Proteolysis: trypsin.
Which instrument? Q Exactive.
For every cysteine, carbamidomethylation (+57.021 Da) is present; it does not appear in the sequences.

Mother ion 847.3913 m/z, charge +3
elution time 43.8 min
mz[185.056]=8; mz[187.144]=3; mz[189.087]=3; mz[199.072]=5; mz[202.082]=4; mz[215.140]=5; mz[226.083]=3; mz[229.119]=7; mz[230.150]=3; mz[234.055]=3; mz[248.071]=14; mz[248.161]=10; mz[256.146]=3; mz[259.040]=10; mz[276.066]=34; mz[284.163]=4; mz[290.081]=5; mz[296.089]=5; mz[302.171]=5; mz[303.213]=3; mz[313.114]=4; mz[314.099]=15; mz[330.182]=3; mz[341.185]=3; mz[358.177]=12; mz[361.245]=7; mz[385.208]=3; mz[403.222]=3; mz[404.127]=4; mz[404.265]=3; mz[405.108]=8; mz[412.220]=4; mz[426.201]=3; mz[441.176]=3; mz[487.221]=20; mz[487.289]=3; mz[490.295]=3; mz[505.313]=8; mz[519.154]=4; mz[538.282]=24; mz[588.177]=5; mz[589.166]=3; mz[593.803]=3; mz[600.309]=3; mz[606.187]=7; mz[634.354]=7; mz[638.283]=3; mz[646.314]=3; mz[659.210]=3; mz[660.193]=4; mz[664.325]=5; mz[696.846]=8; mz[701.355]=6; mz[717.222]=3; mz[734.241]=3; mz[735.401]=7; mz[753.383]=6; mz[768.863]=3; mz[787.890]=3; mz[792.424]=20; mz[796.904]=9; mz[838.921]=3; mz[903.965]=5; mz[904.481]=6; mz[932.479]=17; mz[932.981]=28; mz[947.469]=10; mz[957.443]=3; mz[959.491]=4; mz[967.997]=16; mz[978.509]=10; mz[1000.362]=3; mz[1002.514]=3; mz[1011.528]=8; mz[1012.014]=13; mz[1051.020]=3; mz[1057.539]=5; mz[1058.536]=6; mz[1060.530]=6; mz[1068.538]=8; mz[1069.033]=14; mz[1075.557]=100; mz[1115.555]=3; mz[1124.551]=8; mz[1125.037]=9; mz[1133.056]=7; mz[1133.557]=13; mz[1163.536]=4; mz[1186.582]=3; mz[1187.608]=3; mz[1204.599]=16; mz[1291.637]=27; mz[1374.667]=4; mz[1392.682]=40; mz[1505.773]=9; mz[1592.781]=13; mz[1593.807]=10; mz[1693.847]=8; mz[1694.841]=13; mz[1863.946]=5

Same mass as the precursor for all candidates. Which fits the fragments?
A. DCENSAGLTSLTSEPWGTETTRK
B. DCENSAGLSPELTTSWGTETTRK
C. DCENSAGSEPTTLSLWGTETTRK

Choice A, DCENSAGLTSLTSEPWGTETTRK. Number of matched b and y ions: 31 for A, 20 for B and 19 for C.

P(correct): 99%
Peaks accounted for:
187.144 internal LT-CO
189.087 internal TS
202.082 internal NS
215.140 internal LT
248.071 a2
276.066 b2
284.163 internal LTS-H2O
290.081 internal CE
302.171 internal LTS
303.213 y2
403.222 internal TSLT
404.127 internal CEN
404.265 y3
405.108 b3
505.313 y4
519.154 b4
538.282 y9++
588.177 b5-H2O
589.166 b5-NH3
593.803 y10-H2O++
606.187 b5
634.354 y5
646.314 y11++
659.210 b6-H2O
660.193 b6-NH3
696.846 y12++
717.222 b7-NH3
734.241 b7
735.401 y6
753.383 y13++
787.890 y14-H2O++
792.424 y7
796.904 y14++
838.921 y15-NH3++
903.965 y16++
932.479 y17++
932.981 y17++ iso1
959.491 y18-NH3++
967.997 y18++
978.509 y8
1002.514 y19-H2O++
1011.528 y19++
1057.539 y9-H2O
1058.536 y9-NH3
1068.538 y20++
1069.033 y20++ iso1
1075.557 y9
1124.551 y21-NH3++
1133.056 y21++
1133.557 y21++ iso1
1186.582 y10-H2O
1204.599 y10
1291.637 y11
1374.667 y12-H2O
1392.682 y12
1505.773 y13
1592.781 y14
1693.847 y15
1694.841 y15 iso1
1863.946 y17